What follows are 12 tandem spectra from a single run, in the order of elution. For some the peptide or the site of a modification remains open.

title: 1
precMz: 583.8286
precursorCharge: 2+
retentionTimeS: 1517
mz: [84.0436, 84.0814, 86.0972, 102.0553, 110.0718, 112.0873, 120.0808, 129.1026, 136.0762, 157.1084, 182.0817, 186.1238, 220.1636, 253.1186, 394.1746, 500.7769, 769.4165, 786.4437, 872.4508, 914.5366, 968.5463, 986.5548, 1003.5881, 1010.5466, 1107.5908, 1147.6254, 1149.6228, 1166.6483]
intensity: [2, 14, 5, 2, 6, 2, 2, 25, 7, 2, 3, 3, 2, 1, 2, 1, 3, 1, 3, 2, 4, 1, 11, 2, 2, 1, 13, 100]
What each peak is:
| m/z | ion |
|---|---|
| 182.0817 | y(1) |
| 253.1186 | y(2) |
| 1010.5466 | y(9) |
| 786.4437 | b(7) |
| 914.5366 | b(8) |
| 769.4165 | b(7)-NH3 |
| 968.5463 | b(9)-NH3 |
| 1166.6483 | parent |
| 84.0814 | imm(K-NH3) |
| 86.0972 | imm(L/I) |
| 112.0873 | imm(R-NH3) |
| 136.0762 | imm(Y) |
Top candidate: RMLRATGKAY - 90%
Mods: none | Theoretical neutral mass: 1165.6390 Da | Error: +3.1 ppm | Matched intensity: 65% | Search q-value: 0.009

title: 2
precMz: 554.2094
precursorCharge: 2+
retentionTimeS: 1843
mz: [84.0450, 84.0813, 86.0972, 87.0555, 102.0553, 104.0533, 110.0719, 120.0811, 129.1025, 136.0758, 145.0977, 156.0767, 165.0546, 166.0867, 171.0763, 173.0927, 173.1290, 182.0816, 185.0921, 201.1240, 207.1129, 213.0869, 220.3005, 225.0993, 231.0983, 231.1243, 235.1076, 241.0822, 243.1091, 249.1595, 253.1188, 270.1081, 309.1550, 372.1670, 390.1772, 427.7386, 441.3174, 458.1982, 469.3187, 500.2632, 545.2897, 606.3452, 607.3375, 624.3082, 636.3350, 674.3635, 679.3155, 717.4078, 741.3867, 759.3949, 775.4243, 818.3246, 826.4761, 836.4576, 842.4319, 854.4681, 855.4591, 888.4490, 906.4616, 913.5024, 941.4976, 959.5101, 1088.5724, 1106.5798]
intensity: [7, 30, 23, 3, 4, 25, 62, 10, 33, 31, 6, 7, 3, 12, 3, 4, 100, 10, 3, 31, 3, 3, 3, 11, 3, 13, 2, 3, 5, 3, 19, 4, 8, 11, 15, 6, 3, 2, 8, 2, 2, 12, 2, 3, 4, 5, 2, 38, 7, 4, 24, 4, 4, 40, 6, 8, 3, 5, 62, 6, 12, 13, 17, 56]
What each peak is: none
Top candidate: not identified
Several fragments fit a peptide of similar m/z: SLMTRKHSF, charge 2, m/z 553.79; its peaks: y(1) 166.0867, b(2) 201.1240, y(2) 253.1188, y(3) 390.1772, b(6) 717.4078, y(6) 775.4243, b(7) 854.4681, y(7) 906.4616, b(8) 941.4976

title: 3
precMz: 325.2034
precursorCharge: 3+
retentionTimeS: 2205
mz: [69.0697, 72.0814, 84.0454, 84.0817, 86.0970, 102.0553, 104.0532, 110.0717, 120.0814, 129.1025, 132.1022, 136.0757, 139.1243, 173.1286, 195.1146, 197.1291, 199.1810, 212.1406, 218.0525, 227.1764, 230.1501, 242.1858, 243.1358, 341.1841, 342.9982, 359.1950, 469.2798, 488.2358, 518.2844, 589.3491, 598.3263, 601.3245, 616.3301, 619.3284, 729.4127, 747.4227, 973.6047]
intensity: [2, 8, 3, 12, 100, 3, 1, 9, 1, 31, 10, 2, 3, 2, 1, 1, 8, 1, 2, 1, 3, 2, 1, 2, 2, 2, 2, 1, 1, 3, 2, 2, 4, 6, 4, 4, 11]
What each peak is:
| m/z | ion |
|---|---|
| 132.1022 | y(1) |
| 230.1501 | b(2) |
| 359.1950 | b(3) |
| 488.2358 | b(4) |
| 616.3301 | b(5) |
| 729.4127 | b(6) |
| 227.1764 | y(2)-H2O |
| 212.1406 | b(2)-H2O |
| 341.1841 | b(3)-H2O |
| 598.3263 | b(5)-H2O |
| 242.1858 | internal-KL |
| 84.0454 | imm(E-H2O) |
| 84.0817 | imm(K-NH3) |
| 86.0970 | imm(L/I) |
| 102.0553 | imm(E) |
Top candidate: KTEEKLIL - 95%
Mods: none | Theoretical neutral mass: 972.5855 Da | Error: +2.9 ppm | Matched intensity: 59% | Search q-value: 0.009

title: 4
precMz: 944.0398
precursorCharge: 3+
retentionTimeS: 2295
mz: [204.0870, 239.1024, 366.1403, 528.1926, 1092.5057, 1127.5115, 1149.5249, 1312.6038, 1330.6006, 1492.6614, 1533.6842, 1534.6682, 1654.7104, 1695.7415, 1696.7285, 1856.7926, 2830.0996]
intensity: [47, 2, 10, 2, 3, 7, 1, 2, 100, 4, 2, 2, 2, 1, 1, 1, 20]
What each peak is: none
Top candidate: not identified

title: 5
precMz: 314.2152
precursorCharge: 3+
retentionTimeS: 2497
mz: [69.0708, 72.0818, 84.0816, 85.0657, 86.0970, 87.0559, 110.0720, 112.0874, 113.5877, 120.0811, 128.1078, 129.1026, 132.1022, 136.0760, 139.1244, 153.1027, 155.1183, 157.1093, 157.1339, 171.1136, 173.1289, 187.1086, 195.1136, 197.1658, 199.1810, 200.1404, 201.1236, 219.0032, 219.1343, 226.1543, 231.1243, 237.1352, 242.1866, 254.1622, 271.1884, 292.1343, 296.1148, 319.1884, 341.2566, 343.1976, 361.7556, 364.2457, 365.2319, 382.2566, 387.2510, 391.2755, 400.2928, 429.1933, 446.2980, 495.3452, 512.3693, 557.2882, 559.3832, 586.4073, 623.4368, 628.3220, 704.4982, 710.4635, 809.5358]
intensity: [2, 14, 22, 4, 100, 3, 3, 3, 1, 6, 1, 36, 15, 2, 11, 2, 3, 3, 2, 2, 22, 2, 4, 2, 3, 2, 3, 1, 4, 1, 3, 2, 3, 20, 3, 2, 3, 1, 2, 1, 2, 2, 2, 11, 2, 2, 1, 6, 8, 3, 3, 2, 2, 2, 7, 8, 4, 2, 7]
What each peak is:
| m/z | ion |
|---|---|
| 132.1022 | y(1) |
| 219.1343 | y(2) |
| 446.2980 | y(4) |
| 559.3832 | y(5) |
| 254.1622 | b(2) |
| 382.2566 | b(3) |
| 495.3452 | b(4) |
| 623.4368 | b(5) |
| 361.7556 | b(6) 2+ |
| 809.5358 | b(7) |
| 201.1236 | y(2)-H2O |
| 271.1884 | y(5)-H2O 2+ |
| 237.1352 | b(2)-NH3 |
| 364.2457 | b(3)-H2O |
| 365.2319 | b(3)-NH3 |
| 704.4982 | b(6)-H2O |
| 187.1086 | internal-VS |
| 226.1543 | internal-PK |
| 242.1866 | internal-KI |
| 341.2566 | internal-IKV |
| 72.0818 | imm(V) |
| 84.0816 | imm(K-NH3) |
| 86.0970 | imm(L/I) |
| 112.0874 | imm(R-NH3) |
Top candidate: RPKIKVSL - 95%
Mods: none | Theoretical neutral mass: 939.6229 Da | Error: +0.9 ppm | Matched intensity: 62% | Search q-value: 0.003

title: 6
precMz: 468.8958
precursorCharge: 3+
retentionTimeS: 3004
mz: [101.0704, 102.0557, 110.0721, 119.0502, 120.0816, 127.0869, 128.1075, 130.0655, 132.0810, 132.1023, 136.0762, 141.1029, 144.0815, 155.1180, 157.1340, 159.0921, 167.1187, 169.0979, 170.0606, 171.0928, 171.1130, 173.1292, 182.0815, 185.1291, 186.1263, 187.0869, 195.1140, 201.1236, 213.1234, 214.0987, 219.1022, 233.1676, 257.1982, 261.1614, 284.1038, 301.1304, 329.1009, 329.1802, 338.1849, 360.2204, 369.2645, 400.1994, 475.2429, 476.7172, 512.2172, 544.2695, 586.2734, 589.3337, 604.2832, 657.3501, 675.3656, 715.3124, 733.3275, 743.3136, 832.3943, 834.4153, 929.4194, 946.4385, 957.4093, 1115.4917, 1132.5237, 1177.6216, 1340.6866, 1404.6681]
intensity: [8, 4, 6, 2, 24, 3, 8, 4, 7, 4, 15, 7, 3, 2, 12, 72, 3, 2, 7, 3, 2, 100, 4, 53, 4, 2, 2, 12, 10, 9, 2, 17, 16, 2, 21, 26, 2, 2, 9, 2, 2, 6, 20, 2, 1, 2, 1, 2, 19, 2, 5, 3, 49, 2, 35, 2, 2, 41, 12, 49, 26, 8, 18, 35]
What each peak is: none
Top candidate: unidentified

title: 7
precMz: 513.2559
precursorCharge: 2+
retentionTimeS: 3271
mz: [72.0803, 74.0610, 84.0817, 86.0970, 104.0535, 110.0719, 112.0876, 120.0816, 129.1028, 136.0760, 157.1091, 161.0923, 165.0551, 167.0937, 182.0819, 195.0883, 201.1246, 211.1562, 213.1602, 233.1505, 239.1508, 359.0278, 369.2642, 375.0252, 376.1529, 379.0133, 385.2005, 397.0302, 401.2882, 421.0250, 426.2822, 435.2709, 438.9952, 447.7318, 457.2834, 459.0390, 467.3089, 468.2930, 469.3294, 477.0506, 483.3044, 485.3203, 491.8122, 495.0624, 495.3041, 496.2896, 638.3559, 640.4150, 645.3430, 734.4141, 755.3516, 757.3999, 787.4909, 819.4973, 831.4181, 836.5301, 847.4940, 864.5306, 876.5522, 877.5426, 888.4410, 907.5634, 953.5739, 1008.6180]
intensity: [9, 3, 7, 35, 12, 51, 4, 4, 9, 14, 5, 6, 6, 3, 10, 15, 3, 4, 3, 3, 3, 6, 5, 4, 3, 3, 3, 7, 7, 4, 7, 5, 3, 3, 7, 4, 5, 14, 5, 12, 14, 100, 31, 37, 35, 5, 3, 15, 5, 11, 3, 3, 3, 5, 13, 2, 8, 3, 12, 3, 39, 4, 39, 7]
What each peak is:
| m/z | ion |
|---|---|
| 376.1529 | y(3) |
| 645.3430 | y(5) |
| 831.4181 | y(6) |
| 888.4410 | y(7) |
| 195.0883 | b(2) |
| 167.0937 | a(2) |
| 496.2896 | internal-LRPE |
| 86.0970 | imm(L/I) |
| 104.0535 | imm(M) |
| 110.0719 | imm(H) |
| 112.0876 | imm(R-NH3) |
Top candidate: HGWLRPEM - 55%; alternatively something else - 45%

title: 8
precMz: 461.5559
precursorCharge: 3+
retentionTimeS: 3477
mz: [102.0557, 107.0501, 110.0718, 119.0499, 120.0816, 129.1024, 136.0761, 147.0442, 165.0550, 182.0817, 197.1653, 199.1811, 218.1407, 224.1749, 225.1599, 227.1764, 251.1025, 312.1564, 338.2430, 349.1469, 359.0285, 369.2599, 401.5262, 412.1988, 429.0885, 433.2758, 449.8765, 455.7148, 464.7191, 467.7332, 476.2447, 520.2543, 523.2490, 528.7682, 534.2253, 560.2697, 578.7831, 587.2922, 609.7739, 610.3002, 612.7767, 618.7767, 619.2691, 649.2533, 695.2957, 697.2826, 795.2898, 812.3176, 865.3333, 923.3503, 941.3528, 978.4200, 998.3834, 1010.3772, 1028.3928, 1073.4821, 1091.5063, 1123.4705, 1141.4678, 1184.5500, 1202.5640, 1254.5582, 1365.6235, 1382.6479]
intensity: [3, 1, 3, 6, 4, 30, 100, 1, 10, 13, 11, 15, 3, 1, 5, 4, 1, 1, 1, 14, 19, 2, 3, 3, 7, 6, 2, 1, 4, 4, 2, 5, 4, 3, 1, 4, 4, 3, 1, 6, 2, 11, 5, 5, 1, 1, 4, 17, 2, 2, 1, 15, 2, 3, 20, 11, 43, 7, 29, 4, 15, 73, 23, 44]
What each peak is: none
Top candidate: not identified

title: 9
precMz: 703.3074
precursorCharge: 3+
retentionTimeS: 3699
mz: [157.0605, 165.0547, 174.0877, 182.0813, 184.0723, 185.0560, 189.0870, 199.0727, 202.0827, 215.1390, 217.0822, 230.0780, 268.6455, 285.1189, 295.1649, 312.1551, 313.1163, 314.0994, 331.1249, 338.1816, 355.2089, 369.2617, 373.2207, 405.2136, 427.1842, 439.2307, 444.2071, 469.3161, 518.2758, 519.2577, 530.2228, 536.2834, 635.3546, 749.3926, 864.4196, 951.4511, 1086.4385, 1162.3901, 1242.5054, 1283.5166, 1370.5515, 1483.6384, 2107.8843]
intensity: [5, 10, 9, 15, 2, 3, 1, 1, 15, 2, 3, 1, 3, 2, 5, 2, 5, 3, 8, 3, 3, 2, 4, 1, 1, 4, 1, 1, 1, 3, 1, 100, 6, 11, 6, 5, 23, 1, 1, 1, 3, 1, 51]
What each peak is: none
Top candidate: none found

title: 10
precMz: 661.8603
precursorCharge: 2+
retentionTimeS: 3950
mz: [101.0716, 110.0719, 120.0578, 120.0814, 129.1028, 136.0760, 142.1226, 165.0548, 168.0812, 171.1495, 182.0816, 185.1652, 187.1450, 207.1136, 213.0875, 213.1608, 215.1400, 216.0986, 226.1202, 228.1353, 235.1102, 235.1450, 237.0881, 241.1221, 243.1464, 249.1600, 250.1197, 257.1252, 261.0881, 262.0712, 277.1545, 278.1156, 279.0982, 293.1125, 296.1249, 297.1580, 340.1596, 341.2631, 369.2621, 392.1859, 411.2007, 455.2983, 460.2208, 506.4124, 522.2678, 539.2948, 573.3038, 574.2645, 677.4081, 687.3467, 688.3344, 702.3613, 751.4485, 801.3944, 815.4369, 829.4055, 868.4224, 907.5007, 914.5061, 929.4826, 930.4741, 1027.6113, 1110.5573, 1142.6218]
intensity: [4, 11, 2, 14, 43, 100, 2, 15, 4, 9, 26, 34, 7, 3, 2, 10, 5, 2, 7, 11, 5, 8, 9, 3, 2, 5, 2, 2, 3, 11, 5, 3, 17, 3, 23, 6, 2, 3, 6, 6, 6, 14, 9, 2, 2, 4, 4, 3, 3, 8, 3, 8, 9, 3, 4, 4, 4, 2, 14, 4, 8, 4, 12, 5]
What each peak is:
| m/z | ion |
|---|---|
| 182.0816 | y(1) |
| 296.1249 | y(2) |
| 868.4224 | y(7) |
| 1110.5573 | y(9) |
| 213.1608 | b(2) |
| 455.2983 | b(4) |
| 751.4485 | b(7) |
| 914.5061 | b(8) |
| 278.1156 | y(2)-H2O |
| 279.0982 | y(2)-NH3 |
| 392.1859 | y(3)-NH3 |
| 185.1652 | a(2) |
| 207.1136 | internal-AY-CO |
| 226.1202 | internal-PQ |
| 228.1353 | internal-LN |
| 235.1102 | internal-AY |
| 243.1464 | internal-KN |
| 249.1600 | internal-YL-CO |
| 277.1545 | internal-YL |
| 297.1580 | internal-PQA |
| 340.1596 | internal-NPQ |
| 411.2007 | internal-NPQA |
| 460.2208 | internal-PQAY |
| 573.3038 | internal-PQAYL |
| 687.3467 | internal-PQAYLN |
| 101.0716 | imm(Q) |
| 136.0760 | imm(Y) |
Top candidate: IVKNPQAYLNY - 95%
Mods: none | Theoretical neutral mass: 1321.7030 Da | Error: +2.3 ppm | Matched intensity: 61% | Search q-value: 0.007

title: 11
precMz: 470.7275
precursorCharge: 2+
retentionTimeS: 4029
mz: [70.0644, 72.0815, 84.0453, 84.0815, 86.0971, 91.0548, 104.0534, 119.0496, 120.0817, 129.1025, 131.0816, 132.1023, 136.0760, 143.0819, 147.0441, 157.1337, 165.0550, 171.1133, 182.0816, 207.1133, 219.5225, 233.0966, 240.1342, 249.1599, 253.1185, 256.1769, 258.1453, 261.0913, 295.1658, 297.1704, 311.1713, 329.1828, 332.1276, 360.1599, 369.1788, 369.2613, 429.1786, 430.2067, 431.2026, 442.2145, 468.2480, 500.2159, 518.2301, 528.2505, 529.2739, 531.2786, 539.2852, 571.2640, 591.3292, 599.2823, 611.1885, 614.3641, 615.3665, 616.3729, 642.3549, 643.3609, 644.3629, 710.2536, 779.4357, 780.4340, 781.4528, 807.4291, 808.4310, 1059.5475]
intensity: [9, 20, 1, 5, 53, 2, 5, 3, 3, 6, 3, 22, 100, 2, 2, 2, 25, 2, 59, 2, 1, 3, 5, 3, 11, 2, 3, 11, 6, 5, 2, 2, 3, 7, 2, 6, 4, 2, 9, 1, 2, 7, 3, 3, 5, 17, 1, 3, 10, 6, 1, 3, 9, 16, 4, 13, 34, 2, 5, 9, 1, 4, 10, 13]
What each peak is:
| m/z | ion |
|---|---|
| 182.0816 | y(1) |
| 253.1185 | y(2) |
| 258.1453 | b(2) |
| 329.1828 | b(3) |
| 240.1342 | b(2)-H2O |
| 311.1713 | b(3)-H2O |
| 539.2852 | b(5)-H2O |
| 332.1276 | internal-EMA |
| 360.1599 | internal-VEM |
| 72.0815 | imm(V) |
| 84.0453 | imm(E-H2O) |
| 84.0815 | imm(K-NH3) |
| 104.0534 | imm(M) |
| 136.0760 | imm(Y) |
Top candidate: KEAVEMAY - 60%; alternatively something else - 40%

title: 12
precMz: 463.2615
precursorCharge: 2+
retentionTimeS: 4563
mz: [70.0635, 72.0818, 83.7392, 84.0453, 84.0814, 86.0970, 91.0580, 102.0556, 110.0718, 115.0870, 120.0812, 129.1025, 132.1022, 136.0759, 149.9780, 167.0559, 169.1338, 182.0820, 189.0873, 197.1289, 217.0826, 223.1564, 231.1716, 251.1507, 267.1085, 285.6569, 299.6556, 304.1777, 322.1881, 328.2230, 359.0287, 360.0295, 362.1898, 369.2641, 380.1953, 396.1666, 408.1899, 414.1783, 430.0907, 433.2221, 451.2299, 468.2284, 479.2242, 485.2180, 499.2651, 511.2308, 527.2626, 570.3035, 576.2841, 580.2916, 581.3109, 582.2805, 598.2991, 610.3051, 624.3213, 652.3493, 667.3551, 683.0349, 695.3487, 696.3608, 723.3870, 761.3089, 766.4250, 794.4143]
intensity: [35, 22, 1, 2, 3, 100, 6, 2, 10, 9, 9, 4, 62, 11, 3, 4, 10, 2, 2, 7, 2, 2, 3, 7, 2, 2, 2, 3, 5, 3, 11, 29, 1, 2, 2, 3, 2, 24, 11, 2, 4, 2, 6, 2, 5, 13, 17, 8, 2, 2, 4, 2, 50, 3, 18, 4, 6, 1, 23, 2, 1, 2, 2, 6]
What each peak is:
| m/z | ion |
|---|---|
| 132.1022 | y(1) |
| 231.1716 | y(2) |
| 328.2230 | y(3) |
| 414.1783 | b(3) |
| 527.2626 | b(4) |
| 598.2991 | b(5) |
| 299.6556 | b(5) 2+ |
| 695.3487 | b(6) |
| 794.4143 | b(7) |
| 396.1666 | b(3)-H2O |
| 580.2916 | b(5)-H2O |
| 499.2651 | a(4) |
| 570.3035 | a(5) |
| 667.3551 | a(6) |
| 766.4250 | a(7) |
| 169.1338 | internal-PV-CO |
| 197.1289 | internal-PV |
| 223.1564 | internal-HL-CO |
| 251.1507 | internal-HL |
| 267.1085 | internal-EH |
| 322.1881 | internal-HLA |
| 380.1953 | internal-EHL |
| 451.2299 | internal-EHLA |
| 70.0635 | imm(P) |
| 72.0818 | imm(V) |
| 84.0453 | imm(E-H2O) |
| 86.0970 | imm(L/I) |
| 102.0556 | imm(E) |
| 110.0718 | imm(H) |
| 120.0812 | imm(F) |
Top candidate: FEHLAPVL - 85%; alternatively something else - 15%
Mods: none | Theoretical neutral mass: 924.5069 Da | Error: +1.7 ppm | Matched intensity: 72% | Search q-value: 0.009

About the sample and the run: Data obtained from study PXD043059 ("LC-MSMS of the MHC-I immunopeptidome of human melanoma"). The sample derives from Homo sapiens. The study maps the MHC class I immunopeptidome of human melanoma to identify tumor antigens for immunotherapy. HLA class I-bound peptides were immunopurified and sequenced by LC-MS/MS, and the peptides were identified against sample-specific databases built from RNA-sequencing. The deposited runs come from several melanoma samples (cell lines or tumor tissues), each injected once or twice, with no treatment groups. The sample: extract: MHC class I immunoprecipitated peptides. Prep note: protease digestion skipped. Data acquired on orbitrap.